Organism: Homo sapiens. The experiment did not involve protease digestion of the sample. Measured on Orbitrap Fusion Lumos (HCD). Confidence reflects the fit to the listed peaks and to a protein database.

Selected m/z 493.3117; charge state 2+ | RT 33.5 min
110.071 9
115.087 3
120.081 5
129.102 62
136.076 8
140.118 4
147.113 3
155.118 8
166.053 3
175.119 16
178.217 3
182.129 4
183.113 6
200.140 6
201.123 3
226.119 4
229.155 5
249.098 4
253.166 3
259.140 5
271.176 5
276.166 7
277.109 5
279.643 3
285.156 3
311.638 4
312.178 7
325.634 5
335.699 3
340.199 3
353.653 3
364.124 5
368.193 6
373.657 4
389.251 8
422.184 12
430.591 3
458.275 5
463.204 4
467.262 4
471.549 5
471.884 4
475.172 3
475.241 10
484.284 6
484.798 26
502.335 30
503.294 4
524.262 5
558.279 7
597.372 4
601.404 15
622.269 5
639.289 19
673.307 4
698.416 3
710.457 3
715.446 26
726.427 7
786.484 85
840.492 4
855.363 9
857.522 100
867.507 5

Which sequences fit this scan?
KAANVLITR - 99%

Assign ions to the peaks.
y1 = 175.119 | b2-18 = 182.129 | b2-17 = 183.113 | b2 = 200.140 | b3-18 = 253.166 | y2-17 = 259.140 | b3 = 271.176 | y2 = 276.166 | internal ANV = 285.156 | b4-17 = 368.193 | y3 = 389.251 | b5-17 = 467.262 | b5 = 484.284 | precursor-17(2+) = 484.798 | y4 = 502.335 | b6 = 597.372 | y5 = 601.404 | y6-17 = 698.416 | b7 = 710.457 | y6 = 715.446 | y7 = 786.484 | y8-17 = 840.492 | y8 = 857.522

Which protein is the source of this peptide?
Cyclin-dependent kinase 9 (CDK9, P50750), residues 151 to 159.

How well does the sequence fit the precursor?
That is an error of +0.8 ppm, since the calculated m/z is 493.3113.

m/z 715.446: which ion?
The ion observed at m/z 715.446 is y6. It represents the last 6 residues (NVLITR), charge 1+.